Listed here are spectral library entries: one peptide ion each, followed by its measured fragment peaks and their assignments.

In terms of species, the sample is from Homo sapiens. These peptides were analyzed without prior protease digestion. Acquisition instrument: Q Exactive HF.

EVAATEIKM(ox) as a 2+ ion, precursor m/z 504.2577
peak 70.0659 / 20
peak 72.0816 / 16 [V immonium]
peak 83.6720 / 5
peak 83.6780 / 10
peak 84.0451 / 8 [E-H2O immonium]
peak 84.0814 / 59 [K-NH3 immonium]
peak 86.0970 / 17 [L/I immonium]
peak 102.0556 / 5 [a1]
peak 110.0719 / 10
peak 115.0871 / 6
peak 118.1230 / 10
peak 120.0812 / 24
peak 129.1025 / 100
peak 130.7486 / 11
peak 136.0758 / 12
peak 143.1181 / 5
peak 166.0534 / 7 [y1]
peak 166.0865 / 8
peak 173.0923 / 5
peak 183.1130 / 20
peak 199.2175 / 6
peak 201.1237 / 51 [a2]
peak 211.1076 / 8 [b2-H2O]
peak 229.1184 / 13 [b2]
peak 240.1346 / 7
peak 242.1869 / 6
peak 254.1501 / 7
peak 282.1453 / 21 [b3-H2O]
peak 294.1483 / 21 [y2]
peak 299.0619 / 9
peak 359.1013 / 7
peak 373.1714 / 6 [int. AATE]
peak 407.2322 / 13 [y3]
peak 486.2528 / 11
peak 536.2756 / 8 [y4]
peak 637.3212 / 22 [y5]
peak 708.3591 / 12 [y6]
peak 715.3956 / 6 [y7-CH4SO]
peak 779.3961 / 18 [y7]
peak 976.7433 / 7
Confidence: confident